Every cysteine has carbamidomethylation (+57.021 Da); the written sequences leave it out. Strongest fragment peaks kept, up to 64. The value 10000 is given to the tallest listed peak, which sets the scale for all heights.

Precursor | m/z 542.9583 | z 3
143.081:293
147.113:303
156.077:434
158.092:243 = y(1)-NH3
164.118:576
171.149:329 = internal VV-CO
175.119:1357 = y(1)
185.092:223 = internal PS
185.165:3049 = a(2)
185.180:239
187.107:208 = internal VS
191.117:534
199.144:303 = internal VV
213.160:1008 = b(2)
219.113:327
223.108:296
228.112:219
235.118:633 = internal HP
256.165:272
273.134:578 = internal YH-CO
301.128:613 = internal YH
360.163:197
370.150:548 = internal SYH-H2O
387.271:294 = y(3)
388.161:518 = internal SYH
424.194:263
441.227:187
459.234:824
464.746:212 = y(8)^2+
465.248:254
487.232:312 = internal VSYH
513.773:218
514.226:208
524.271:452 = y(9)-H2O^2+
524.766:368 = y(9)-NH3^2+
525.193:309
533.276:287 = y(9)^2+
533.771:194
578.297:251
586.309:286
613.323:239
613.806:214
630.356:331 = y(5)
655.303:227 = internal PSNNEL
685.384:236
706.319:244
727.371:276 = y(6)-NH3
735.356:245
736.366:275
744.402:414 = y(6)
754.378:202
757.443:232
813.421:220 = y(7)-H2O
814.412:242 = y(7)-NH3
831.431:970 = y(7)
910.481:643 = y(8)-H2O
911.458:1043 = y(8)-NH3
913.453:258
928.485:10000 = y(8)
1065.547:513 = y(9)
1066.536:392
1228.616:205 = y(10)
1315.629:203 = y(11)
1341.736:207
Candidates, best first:
  IVVSYHPSNNELVR, 0.99
Modified residues: none
Elemental formula: C72H115N21O22
Precursor error: +0.3 ppm
Intensity explained: 74%
Backbone bonds with an ion: 10 of 13
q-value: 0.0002
Protein match: 40S ribosomal protein S8 (MMYC01_200759, A0A175WGV3)
Protein's organism: Madurella mycetomatis
Specificity: one end was not made by the enzyme
Order taken from the database: I1-V2, N10-E11, L12-V13

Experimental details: The sample was obtained from Madurella mycetomatis. Sample conditions: strain: MM55; material: mycelia; treatment: iron limitation; time: 7 days; medium: iron-deplete yeast nitrogen base with glucose and glutamine, pH 6.5; extract: SDS lysate, FASP tryptic digest. Peptides were produced with trypsin as the protease. Spectra were recorded on Q Exactive using HCD fragmentation.